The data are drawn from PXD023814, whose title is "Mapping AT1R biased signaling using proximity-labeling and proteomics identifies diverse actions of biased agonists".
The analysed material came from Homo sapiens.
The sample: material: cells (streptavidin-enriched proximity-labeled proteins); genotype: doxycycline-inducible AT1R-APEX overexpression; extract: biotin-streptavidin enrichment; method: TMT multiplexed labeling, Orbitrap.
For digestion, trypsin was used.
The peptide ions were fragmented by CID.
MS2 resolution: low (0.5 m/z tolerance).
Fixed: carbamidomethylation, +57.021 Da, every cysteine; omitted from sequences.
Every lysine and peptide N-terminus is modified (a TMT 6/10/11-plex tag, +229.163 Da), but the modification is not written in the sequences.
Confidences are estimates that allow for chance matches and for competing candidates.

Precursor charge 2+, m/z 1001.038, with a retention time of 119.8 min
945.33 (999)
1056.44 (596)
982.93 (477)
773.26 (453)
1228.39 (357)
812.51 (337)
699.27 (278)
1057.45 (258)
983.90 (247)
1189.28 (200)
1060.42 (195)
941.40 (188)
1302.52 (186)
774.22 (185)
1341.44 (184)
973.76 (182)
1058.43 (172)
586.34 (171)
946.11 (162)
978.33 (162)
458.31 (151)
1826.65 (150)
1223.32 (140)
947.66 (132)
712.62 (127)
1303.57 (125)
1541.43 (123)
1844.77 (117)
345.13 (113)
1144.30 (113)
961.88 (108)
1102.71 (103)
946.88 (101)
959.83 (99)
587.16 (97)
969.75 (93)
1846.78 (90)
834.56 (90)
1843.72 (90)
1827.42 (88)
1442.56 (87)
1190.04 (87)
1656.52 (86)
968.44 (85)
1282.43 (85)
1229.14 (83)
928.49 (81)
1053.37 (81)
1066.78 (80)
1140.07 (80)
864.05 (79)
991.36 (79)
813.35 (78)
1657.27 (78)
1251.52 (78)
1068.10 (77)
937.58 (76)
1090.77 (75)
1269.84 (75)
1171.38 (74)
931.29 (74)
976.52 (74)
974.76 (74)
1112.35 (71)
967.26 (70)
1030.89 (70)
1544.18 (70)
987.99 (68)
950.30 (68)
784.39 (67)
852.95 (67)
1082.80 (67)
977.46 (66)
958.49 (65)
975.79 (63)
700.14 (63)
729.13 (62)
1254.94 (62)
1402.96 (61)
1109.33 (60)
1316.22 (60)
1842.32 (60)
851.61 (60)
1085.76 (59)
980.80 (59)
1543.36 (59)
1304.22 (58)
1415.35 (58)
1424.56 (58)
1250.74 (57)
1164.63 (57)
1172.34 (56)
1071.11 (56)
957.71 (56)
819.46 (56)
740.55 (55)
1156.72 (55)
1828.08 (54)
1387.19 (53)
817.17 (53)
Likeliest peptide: DLQLLEDGDLTVIGDR (prob. 99%)
Mods: only the fixed ones
Intensity explained: 47%
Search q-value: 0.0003
Organism: Homo sapiens
Assignments: 345.13 is b1, 458.31 is b2, 586.34 is b3, 699.27 is b4, 700.14 is b4 M+1, 773.26 is y7, 774.22 is y7 M+1, 784.39 is a5, 812.51 is b5, 813.35 is b5 M+1, 941.40 is b6, 945.33 is y9, 1056.44 is b7, 1057.45 is b7 M+1, 1060.42 is y10, 1171.38 is y11-H2O, 1189.28 is y11, 1228.39 is b9, 1302.52 is y12, 1303.57 is y12 M+1, 1341.44 is b10, 1424.56 is b11-H2O, 1442.56 is b11, 1541.43 is b12, 1656.52 is y15, 1826.65 is b15